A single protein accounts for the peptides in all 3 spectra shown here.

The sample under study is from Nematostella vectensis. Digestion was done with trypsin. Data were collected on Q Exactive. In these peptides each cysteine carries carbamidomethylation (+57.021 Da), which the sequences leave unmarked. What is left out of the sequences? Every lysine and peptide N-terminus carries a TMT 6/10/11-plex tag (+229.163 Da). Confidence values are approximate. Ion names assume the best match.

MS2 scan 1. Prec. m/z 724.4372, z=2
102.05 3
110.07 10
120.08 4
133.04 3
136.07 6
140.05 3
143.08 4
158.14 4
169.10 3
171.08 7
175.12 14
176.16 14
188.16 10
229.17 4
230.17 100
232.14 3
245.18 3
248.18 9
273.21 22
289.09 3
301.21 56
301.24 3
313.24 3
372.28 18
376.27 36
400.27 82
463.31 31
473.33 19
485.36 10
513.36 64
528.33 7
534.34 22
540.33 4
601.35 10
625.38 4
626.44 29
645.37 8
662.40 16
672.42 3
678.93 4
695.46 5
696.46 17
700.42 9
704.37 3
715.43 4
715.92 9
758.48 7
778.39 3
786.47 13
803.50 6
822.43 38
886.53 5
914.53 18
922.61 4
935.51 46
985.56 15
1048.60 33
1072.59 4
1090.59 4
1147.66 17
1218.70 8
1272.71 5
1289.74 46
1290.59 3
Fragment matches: 230.17 cleaved tag | 400.27 b2+ | 513.36 b3+ | 301.21 b1+ | 935.51 y6+ | 822.43 y5+ | 376.27 y1+ | 1048.60 y7+ | 463.31 y2+ | 626.44 b4+ | 534.34 y3+ | 273.21 a1+ | 372.28 a2+ | 914.53 b6+ | 1147.66 y8+ | 662.40 y4+ | 985.56 b7+ | 786.47 b5+ | 485.36 a3+ | 715.92 p-NH3++ | 645.37 y4-NH3+ | 758.48 a5+ | 886.53 a6+ | 1072.59 b8+ | 715.43 p-H2O++ | 133.04 imm. C(cam) | 289.09 CQ internal
Leading candidate: AVILCQASK
Estimated confidence: high, 99%
Also possible: none

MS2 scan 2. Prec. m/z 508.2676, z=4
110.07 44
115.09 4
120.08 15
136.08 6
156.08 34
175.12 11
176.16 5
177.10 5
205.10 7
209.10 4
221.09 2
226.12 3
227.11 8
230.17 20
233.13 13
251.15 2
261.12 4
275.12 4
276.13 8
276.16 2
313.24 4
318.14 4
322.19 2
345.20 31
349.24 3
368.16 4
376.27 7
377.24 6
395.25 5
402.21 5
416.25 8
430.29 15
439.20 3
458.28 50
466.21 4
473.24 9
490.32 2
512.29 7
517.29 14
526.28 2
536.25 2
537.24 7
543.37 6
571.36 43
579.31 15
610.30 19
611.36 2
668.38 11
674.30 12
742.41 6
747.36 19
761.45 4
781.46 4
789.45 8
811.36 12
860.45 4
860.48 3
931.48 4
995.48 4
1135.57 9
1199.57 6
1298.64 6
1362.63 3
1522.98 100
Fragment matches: 458.28 b2+ | 110.07 imm. H | 571.36 b3+ | 345.20 b1+ | 230.17 cleaved tag | 747.36 y7-CH4SO+ | 610.30 y6-CH4SO+ | 120.08 imm. F | 430.29 a2+ | 674.30 y6+ | 811.36 y7+ | 175.12 y1+ | 473.24 y5-CH4SO+ | 1135.57 y11-CH4SO+ | 276.13 GFA internal | 537.24 y5+ | 205.10 y3++ | 543.37 a3+ | 1298.64 y12-CH4SO+ | 136.08 imm. Y | 1199.57 y11+ | 402.21 y4-CH4SO+ | 318.14 PYG internal | 466.21 y4+ | 931.48 y9-CH4SO+ | 995.48 y9+ | 860.45 y8-CH4SO+ | 368.16 YGF internal | 1362.63 y12+ | 439.20 YGFA internal | 536.25 PYGFA internal | 322.19 AIH internal
Leading candidate: DLLPYGFAIHHAGM[Oxidation]SR
Estimated confidence: high, 99%
Also possible: none

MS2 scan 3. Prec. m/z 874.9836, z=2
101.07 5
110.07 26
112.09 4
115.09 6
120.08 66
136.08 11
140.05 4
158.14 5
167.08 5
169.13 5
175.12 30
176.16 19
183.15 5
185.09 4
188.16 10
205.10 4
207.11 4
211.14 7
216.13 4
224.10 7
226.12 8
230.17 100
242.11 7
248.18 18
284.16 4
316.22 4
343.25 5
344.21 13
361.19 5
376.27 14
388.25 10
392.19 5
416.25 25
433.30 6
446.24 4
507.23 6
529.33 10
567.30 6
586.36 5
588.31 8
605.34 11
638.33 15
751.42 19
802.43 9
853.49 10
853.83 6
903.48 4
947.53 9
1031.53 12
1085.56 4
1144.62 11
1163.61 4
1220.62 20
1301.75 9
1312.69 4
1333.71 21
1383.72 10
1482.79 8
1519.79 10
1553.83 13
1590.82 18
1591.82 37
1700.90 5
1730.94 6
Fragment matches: 230.17 cleaved tag | 120.08 imm. F | 175.12 y1+ | 416.25 b1+ | 1333.71 y12+ | 1220.62 y11+ | 1031.53 b7+ | 1144.62 b8+ | 605.34 y5+ | 388.25 a1+ | 529.33 b2+ | 947.53 y8+ | 802.43 b5+ | 588.31 y5-NH3+ | 392.19 y3-NH3+ | 586.36 b3+ | 101.07 imm. Q | 112.09 imm. R-NH3 | 903.48 b6+ | 284.16 PVS internal | 1163.61 y10+
Leading candidate: WLGSETQLPVSFR
Estimated confidence: high, 99%
Also possible: none

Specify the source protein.
U5 small nuclear ribonucleoprotein 200 kDa helicase (NEMVEDRAFT_v1g158557, A7RH22).